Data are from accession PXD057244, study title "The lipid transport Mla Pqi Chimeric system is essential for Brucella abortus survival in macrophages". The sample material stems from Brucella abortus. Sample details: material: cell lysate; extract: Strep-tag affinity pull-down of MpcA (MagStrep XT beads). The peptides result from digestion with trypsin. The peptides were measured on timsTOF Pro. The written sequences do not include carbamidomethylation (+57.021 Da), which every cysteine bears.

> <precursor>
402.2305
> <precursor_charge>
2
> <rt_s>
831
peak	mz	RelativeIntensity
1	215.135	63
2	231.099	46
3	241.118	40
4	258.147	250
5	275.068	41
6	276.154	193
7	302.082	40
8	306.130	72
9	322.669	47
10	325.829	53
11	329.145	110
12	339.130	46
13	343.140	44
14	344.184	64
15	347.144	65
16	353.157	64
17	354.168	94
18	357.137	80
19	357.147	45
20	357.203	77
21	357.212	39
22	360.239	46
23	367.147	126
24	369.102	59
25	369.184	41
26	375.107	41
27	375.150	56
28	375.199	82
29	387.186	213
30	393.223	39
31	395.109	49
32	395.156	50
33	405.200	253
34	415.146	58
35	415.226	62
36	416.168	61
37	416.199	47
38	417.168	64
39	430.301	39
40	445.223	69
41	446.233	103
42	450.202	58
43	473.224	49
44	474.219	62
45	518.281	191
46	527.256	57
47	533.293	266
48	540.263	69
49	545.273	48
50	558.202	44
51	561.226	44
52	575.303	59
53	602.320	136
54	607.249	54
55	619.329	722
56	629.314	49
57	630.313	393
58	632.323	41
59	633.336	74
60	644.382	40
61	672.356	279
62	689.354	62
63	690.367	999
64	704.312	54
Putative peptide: IATLEEK
Est. probability: 0.99
Close rivals: n/a
Mods: none; Elemental formula: C35H62N8O13; Theoretical neutral mass: 802.4436 Da; Error: +3.5 ppm; Bond coverage: 5 of 6; Protein match: Imidazolonepropionase (hutI, Q579E7); Location: 14-20; Measured neutral mass: 802.446 Da
Assignments: 276.154 = y2, 405.200 = y3, 518.281 = y4, 619.329 = y5, 690.367 = y6, 258.147 = y2-H2O, 387.186 = y3-H2O, 672.356 = y6-H2O, 393.223 = parent-H2O(2+), 473.224 = internal TLEE